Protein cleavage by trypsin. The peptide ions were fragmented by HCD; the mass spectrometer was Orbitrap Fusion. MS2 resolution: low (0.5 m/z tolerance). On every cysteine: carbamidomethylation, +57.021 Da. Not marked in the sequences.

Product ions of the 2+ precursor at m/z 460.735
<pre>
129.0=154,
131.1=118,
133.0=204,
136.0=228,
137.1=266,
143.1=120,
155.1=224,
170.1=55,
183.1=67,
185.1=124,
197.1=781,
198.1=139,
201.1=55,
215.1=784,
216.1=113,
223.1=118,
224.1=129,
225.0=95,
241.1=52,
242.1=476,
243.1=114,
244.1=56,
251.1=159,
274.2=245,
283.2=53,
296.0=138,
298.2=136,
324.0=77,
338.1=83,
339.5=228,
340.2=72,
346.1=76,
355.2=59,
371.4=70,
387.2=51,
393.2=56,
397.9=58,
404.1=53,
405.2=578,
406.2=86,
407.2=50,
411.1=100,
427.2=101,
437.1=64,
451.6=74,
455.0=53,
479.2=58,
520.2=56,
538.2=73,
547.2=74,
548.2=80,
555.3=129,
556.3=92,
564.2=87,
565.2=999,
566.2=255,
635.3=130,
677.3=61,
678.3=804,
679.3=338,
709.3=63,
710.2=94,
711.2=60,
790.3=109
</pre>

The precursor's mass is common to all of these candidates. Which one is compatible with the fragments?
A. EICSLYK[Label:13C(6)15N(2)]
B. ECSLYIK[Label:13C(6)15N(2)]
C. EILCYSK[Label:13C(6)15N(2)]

Option C.

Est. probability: 99%
Assignments:
- y1, 155.1
- y2, 242.1
- y3, 405.2
- y4, 565.2
- y4++, 283.2
- y5, 678.3
- b2, 243.1
- y1-H2O, 137.1
- y2-H2O, 224.1
- y4-H2O, 547.2
- y4-NH3, 548.2
- b3-H2O, 338.1
- a2, 215.1
- imm. Y, 136.0
- y3 isotope, 406.2
- y4 isotope, 566.2